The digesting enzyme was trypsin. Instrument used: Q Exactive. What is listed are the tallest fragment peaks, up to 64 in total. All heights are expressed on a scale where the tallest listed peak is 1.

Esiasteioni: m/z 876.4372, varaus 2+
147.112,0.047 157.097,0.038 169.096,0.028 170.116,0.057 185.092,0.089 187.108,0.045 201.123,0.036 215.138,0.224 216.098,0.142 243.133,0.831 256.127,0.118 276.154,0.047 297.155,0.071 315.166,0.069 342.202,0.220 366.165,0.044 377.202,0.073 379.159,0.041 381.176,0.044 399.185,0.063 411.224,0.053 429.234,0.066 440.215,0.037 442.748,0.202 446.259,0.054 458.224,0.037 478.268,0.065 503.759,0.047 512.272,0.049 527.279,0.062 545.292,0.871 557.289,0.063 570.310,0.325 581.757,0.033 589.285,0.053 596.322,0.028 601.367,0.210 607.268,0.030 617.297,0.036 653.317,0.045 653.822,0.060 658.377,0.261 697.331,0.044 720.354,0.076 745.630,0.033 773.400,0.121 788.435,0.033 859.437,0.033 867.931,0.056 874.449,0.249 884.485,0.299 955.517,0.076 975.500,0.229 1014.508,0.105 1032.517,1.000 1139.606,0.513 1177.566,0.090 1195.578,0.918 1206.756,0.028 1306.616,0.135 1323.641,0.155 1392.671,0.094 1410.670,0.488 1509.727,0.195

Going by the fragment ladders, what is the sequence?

Precursor neutral mass is 1750.860 Da (m/z 876.4372, charge state 2+).

With water plus a proton (19.018) as the starting point, the y ladder from the C-terminus reads:
y1 147.112: +128.094 = K
y2 276.154: +129.042 = E
y3 377.202: +101.048 = T
y5 545.292: +168.090 = a gap that may be A + P (this step gives no order)
y6 658.377: +113.085 = L/I
y7 773.400: +115.023 = D
y8 874.449: +101.049 = T
y9 975.500: +101.051 = T
y10 1032.517: +57.017 = G
y11 1195.578: +163.061 = Y
y12 1323.641: +128.063 = Q
y13 1410.670: +87.029 = S
y14 1509.727: +99.057 = V
Delta mass, final y ion to intact peptide (MH+): 242.14 = a gap that may be E + L/I, or K + N (this step gives no order)

Stepping through the b ions from the N-terminus, beginning from a proton (1.007):
b2 243.133: +242.126 = a gap that may be E + L/I, or K + N (this step gives no order)
b3 342.202: +99.069 = V
b4 429.234: +87.032 = S
b5 557.289: +128.055 = Q
b6 720.354: +163.065 = Y

The steps fix [gap 242.126]VSQYGTTDL[gap 168.090]TEK, where a mass stands for residues that they leave open. Read L as L or I.

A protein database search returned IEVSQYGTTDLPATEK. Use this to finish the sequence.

242.126: IE, 242.127 by calculation
168.090: PA, 168.090 by calculation
Peptide mass: 1750.863 Da (calculated).

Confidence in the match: very high
Fragment annotation: y1 (147.112) | internal PA (169.096) | internal VS (187.108) | a2 (215.138) | internal SQ (216.098) | b2 (243.133) | y2 (276.154) | internal VSQ-18 (297.155) | internal VSQ (315.166) | b3 (342.202) | y3 (377.202) | internal SQY (379.159) | internal PATE (399.185) | b4-18 (411.224) | b4 (429.234) | y5-18 (527.279) | y5 (545.292) | b5 (557.289) | y11-18^2 (589.285) | y12-18^2 (653.317) | y12-18^2 isotope (653.822) | y6 (658.377) | y13-17^2 (697.331) | b6 (720.354) | y7 (773.400) | precursor-17^2 (867.931) | y8 (874.449) | y9 (975.500) | y10-18 (1014.508) | y10 (1032.517) | y11-18 (1177.566) | y11 (1195.578) | y12-17 (1306.616) | y12 (1323.641) | y13-18 (1392.671) | y13 (1410.670) | y14 (1509.727)